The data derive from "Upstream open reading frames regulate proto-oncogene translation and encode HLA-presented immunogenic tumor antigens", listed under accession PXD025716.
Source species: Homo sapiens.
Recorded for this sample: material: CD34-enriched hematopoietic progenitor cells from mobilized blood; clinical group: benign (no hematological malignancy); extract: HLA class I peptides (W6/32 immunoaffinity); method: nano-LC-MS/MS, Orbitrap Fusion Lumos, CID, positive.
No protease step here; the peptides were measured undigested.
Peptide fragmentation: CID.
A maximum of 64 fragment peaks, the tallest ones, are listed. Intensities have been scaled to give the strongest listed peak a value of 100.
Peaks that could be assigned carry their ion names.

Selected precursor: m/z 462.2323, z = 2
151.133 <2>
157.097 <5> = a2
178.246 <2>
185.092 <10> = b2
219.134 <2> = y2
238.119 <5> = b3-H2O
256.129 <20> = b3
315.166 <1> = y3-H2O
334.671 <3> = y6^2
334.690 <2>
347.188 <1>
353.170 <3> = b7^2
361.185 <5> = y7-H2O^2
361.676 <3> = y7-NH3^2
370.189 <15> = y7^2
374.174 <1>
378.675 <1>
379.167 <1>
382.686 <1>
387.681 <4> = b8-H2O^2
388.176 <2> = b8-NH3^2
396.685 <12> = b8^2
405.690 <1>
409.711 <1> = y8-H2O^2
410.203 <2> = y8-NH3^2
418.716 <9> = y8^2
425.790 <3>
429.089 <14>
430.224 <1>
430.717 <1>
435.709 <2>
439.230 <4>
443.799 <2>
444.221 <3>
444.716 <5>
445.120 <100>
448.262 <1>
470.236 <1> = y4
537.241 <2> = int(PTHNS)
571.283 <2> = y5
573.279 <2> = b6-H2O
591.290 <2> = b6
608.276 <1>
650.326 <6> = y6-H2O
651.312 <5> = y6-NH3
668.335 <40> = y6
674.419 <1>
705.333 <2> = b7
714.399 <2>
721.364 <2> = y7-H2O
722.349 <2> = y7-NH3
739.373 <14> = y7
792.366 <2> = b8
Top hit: SPAPTHNSL
Est. probability: 0.99
PTMs: none
Mass error: -0.9 ppm
Share of listed intensity explained: 54%
Bond coverage: 8 of 8
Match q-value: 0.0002
Protein: Fatty acid synthase (FASN, P49327)
Location: 2326-2334
Order taken from the database: none